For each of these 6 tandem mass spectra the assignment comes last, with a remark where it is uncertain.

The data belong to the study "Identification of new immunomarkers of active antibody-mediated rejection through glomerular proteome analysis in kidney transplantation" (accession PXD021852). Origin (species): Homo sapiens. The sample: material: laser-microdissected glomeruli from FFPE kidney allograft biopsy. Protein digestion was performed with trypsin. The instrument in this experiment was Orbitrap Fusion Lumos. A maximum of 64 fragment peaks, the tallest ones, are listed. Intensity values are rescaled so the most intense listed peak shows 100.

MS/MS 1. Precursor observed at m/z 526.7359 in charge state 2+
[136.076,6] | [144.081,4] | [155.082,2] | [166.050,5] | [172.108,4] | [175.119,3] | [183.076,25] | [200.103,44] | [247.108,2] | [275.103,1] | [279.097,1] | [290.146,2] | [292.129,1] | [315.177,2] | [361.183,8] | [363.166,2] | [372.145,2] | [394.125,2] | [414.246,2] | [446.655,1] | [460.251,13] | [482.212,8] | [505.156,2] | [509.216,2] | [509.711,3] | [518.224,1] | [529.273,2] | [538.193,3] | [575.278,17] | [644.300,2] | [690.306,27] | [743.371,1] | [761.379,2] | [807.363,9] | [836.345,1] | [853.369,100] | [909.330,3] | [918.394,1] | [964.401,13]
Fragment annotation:
y7: 853.37
b2: 200.10
y6: 690.31
b2-NH3: 183.08
y5: 575.28
y8-NH3: 964.40
y4: 460.25
y8-H2O++: 482.21
y3: 361.18
imm Y: 136.08
a2: 172.11
y1: 175.12
y2: 290.15
internal YDD: 394.13
b3: 363.17
prec-NH3++: 518.22
y7-NH3: 836.35
internal YD: 279.10
internal QY: 292.13
Suggested sequence: AQYDDVAS(+27.99)R
P(correct): 90%

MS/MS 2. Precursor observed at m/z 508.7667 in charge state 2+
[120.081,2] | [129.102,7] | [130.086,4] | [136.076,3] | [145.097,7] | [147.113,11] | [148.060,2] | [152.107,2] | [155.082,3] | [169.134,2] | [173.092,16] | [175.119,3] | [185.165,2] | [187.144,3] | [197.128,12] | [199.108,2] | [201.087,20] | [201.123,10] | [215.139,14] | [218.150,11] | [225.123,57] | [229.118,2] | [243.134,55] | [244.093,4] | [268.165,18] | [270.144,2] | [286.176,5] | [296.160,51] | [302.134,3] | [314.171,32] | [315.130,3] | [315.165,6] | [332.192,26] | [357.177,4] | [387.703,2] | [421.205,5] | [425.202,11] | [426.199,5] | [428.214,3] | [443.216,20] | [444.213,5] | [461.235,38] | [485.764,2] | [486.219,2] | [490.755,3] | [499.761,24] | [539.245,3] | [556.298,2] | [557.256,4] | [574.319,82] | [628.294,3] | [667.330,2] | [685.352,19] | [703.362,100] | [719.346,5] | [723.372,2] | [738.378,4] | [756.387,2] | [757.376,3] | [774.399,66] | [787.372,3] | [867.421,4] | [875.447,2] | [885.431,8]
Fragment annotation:
y6: 703.36
y5: 574.32
y7: 774.40
b2-H2O: 225.12
b2: 243.13
b3-H2O: 296.16
y4: 461.24
b3: 314.17
y3: 332.19
prec-H2O++: 499.76
internal AE: 201.09
b4: 443.22
internal TA: 173.09
a2: 215.14
y2: 218.15
b4-H2O: 425.20
y1: 147.11
y2-NH3: 201.12
internal TA-CO: 145.10
y1-H2O: 129.10
y3-NH3: 315.17
y4-NH3: 444.21
a3: 286.18
internal IEN: 357.18
y1-NH3: 130.09
internal EN: 244.09
internal TAE: 302.13
y7-NH3: 757.38
internal ENA: 315.13
internal IENA: 428.21
internal TA-H2O: 155.08
y8: 875.45
b5: 556.30
y7-H2O: 756.39
internal EIEN: 486.22
b6-H2O: 667.33
y7++: 387.70
Suggested sequence: (+27.99)-LTAEIENAK
P(correct): 65%
Runners-up: LT(+27.99)AEIENAK, 20%

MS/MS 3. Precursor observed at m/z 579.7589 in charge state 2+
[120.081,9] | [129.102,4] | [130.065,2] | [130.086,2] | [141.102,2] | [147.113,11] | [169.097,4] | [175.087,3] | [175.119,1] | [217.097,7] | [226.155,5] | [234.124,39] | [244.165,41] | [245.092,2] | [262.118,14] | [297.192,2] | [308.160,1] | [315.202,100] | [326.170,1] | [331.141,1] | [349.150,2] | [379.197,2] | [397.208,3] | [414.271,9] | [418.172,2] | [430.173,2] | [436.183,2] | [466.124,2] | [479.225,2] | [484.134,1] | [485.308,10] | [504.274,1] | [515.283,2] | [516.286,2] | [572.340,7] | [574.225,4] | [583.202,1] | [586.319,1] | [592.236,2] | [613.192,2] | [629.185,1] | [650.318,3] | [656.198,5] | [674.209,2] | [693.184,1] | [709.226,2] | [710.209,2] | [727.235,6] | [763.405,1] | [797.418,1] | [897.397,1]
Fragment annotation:
y3: 315.20
y2: 244.17
a2: 234.12
b2: 262.12
y1: 147.11
y5: 485.31
y4: 414.27
imm F: 120.08
y6: 572.34
b7-H2O: 727.24
y2-H2O: 226.16
b6-H2O: 656.20
internal AP: 169.10
y1-H2O: 129.10
b2-NH3: 245.09
y1-NH3: 130.09
b3: 349.15
b4-H2O: 418.17
y3-H2O: 297.19
b6: 674.21
internal AP-CO: 141.10
b4: 436.18
y9: 897.40
b3-H2O: 331.14
Suggested sequence: NFSSC(+47.98)SAVAPK
P(correct): 90%

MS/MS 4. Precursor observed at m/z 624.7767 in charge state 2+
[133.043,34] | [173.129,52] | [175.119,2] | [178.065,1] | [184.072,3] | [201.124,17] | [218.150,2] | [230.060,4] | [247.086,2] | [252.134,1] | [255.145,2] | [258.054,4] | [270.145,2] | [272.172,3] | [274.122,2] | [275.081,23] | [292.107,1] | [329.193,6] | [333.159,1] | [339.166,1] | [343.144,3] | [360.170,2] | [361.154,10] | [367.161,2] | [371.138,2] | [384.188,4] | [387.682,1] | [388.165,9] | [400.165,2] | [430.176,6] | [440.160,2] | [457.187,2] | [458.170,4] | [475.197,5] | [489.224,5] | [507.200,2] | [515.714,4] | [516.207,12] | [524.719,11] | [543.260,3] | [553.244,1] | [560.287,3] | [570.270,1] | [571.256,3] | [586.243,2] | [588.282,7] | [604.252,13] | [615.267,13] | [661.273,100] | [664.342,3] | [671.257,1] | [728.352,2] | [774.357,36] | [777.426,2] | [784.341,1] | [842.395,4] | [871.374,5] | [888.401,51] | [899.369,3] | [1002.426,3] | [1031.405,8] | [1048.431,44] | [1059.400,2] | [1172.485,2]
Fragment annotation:
y6: 661.27
a2: 173.13
y8: 888.40
y9: 1048.43
y7: 774.36
imm C(cam): 133.04
internal C(+57.02)N: 275.08
b2: 201.12
y5: 604.25
y9-NH3++: 516.21
y9++: 524.72
b3: 361.15
internal LC(+57.02)N: 388.17
y9-NH3: 1031.41
b5: 588.28
y3: 329.19
y8-NH3: 871.37
y4: 489.22
b4: 475.20
b4-NH3: 458.17
y9-H2O++: 515.71
b3-H2O: 343.14
y2: 272.17
a5: 560.29
b5-NH3: 571.26
internal LC(+57.02): 274.12
b4-H2O: 457.19
internal C(+57.02)N-CO: 247.09
y5-H2O: 586.24
y1: 175.12
y2-NH3: 255.15
a3: 333.16
y7++: 387.68
b5-H2O: 570.27
Suggested sequence: SLC(+57.02)NLGS(+27.99)C(+57.02)GPR
P(correct): 90%

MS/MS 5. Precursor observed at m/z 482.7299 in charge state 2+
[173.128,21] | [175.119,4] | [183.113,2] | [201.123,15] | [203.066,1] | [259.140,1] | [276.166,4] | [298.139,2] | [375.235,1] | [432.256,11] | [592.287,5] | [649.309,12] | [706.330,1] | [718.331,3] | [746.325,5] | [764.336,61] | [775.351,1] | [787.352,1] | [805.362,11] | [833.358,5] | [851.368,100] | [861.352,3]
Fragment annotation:
y8: 851.37
y7: 764.34
a2: 173.13
b2: 201.12
y6: 649.31
y4: 432.26
y5: 592.29
y8-H2O: 833.36
y7-H2O: 746.33
y1: 175.12
y2: 276.17
b3-H2O: 298.14
b2-H2O: 183.11
y3: 375.24
y2-NH3: 259.14
internal SS(+27.99): 203.07
Suggested sequence: ISS(+27.99)GC(+57.02)GVTR
P(correct): 90%

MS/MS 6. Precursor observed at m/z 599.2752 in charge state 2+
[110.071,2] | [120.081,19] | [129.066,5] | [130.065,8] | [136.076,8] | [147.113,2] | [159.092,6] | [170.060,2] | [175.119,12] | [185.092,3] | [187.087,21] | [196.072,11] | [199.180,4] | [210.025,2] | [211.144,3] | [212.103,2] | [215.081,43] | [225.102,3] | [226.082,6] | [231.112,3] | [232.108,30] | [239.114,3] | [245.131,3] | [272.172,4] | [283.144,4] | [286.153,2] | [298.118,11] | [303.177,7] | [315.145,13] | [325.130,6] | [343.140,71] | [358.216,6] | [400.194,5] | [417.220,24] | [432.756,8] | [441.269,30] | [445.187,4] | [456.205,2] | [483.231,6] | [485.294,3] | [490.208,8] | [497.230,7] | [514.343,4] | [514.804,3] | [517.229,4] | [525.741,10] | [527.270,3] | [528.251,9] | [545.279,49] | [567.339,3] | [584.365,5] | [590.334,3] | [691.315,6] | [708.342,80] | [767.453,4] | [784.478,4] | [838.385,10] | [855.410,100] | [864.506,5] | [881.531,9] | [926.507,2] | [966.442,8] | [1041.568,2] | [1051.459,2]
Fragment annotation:
y6: 855.41
y5: 708.34
b2: 343.14
y4: 545.28
b1: 215.08
y3: 417.22
a1: 187.09
imm F: 120.08
a2: 315.15
y1: 175.12
y6-NH3: 838.39
y4-NH3: 528.25
b3: 490.21
y7-NH3: 966.44
imm Y: 136.08
y2: 303.18
y5-NH3: 691.32
imm W: 159.09
b2-H2O: 325.13
y3-NH3: 400.19
y4-H2O: 527.27
y2-NH3: 286.15
Suggested sequence: (+27.99)-WQFYQNQR
P(correct): 90%